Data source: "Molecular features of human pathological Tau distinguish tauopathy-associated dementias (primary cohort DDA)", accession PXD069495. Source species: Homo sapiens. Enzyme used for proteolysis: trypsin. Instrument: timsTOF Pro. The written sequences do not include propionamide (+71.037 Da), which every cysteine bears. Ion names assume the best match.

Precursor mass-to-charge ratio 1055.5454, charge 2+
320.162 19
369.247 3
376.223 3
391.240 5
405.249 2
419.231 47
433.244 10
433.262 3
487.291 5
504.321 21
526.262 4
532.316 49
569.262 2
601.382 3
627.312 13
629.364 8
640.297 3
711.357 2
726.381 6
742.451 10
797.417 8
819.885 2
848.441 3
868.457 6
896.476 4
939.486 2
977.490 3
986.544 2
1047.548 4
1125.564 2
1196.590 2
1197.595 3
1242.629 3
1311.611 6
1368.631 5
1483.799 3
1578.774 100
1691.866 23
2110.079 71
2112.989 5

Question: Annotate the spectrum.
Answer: y4 = 526.26; y5 +T = 627.31; y6 +V = 726.38; y7 +A = 797.42; y8 +A = 868.46; y9 +A = 939.49; y11 +DA = 1125.56; y12 +A = 1196.59; y13 +D = 1311.61; y14 +G = 1368.63; y16 +PI = 1578.77; y17 +L = 1691.87; y19^2+ +YV = 977.49; b3 +GVY = 320.16; b4 +V = 419.23; b5 +L = 532.32; b6 +P = 629.36; b7 +I = 742.45; b13 = 1242.63; b16 +AAV = 1483.80; b9-18 = 896.48; a5 = 504.32; parent = 2110.08; internal-YVL = 376.22; y12 13C = 1197.60

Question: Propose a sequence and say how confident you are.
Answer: GVYVLPIGDADAAAAVTTSYR [99%]

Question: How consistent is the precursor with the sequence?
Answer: Expected m/z 1055.5444; deviation +1.0 ppm.